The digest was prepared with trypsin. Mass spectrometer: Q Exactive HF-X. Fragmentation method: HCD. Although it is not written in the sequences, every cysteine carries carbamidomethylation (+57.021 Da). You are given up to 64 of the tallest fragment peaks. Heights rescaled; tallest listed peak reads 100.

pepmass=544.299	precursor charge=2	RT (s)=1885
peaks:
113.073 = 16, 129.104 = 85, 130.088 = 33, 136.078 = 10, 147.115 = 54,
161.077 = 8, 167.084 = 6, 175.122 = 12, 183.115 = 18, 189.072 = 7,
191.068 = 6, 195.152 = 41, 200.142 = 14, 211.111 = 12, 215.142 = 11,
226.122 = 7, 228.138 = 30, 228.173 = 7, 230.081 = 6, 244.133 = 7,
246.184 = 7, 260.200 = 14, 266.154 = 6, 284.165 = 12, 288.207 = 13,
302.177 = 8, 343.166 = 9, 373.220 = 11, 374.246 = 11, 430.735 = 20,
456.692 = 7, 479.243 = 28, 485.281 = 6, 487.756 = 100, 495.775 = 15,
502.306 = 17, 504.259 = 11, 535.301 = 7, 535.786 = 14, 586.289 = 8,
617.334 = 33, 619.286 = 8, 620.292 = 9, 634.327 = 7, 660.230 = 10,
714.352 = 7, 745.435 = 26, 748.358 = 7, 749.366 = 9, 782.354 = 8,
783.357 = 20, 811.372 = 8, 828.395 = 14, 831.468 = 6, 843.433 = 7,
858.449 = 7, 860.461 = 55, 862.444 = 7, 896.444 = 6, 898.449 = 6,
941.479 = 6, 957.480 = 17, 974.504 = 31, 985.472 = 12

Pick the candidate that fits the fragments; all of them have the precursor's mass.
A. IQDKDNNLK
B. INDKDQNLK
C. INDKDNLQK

Choice B, INDKDQNLK. b and y ion matches: 9 for A, 17 for B and 13 for C.

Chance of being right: 0.99
What each peak is:
487.756  y8++
129.104  y1-H2O
860.461  y7
147.115  y1
130.088  y1-NH3
617.334  y5
974.504  y8
228.138  b2
479.243  y8-NH3++
745.435  y6
430.735  y7++
502.306  y4
957.480  y8-NH3
535.786  p-NH3++
260.200  y2
828.395  b7
200.142  a2
211.111  b2-NH3
373.220  y6++
374.246  y3
343.166  b3
586.289  b5
811.372  b7-NH3
843.433  y7-NH3
244.133  internal-DK
714.352  b6
485.281  y4-NH3
230.081  internal-ND
941.479  b8